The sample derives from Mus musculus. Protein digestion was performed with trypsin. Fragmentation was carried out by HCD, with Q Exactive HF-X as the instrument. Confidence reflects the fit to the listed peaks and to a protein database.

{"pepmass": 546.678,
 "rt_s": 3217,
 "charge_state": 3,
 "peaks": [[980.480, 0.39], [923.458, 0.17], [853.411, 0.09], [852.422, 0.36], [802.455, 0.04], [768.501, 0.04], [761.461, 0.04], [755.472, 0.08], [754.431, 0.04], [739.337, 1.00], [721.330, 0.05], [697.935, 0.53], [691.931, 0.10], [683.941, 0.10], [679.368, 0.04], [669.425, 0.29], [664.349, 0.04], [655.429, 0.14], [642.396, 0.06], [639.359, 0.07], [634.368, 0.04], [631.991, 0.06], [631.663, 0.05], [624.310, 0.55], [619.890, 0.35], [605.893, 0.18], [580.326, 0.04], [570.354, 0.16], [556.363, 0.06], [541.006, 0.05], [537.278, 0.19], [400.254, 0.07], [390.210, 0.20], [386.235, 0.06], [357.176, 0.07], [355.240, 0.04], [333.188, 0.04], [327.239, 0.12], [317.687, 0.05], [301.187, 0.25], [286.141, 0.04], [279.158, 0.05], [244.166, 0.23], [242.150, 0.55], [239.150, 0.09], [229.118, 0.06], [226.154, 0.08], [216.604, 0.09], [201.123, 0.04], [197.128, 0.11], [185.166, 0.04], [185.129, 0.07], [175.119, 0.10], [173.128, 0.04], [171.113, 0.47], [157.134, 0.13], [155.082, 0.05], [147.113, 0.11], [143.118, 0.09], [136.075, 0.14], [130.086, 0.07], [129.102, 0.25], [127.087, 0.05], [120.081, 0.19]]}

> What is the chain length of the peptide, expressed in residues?
It contains 15 residues.

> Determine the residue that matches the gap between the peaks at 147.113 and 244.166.
Gap: 97.053 | Match: proline (P) | Residue mass: 97.053

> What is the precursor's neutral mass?
The neutral mass is 1637.012 Da, from (m/z − 1.00728) × 3.

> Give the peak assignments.
120.081 (b2-NH3^2+), 129.102 (y1-H2O), 130.086 (y1-NH3), 136.075 (immonium Y), 147.113 (y1), 226.154 (y2-H2O), 239.150 (b2-NH3), 244.166 (y2), 301.187 (y3), 386.235 (b6^2+), 400.254 (y4), 541.006 (precursor-NH3^3+), 570.354 (b10^2+), 619.890 (b11^2+), 642.396 (y12^2+), 669.425 (y7), 691.931 (y13^2+), 697.935 (b13^2+), 754.431 (b6-NH3), 761.461 (y14-NH3^2+), 768.501 (y8)

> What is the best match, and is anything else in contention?
VRVPYRVVGLVVGPK (99%)
Likely also present: LGALDSFGSAR/2 at m/z 547.29, with 171.113 (b2), 175.119 (y1), 242.150 (b3), 333.188 (y3), 390.210 (y4), 537.278 (y5), 624.310 (y6), 739.337 (y7), 852.422 (y8), 923.458 (y9), 980.480 (y10)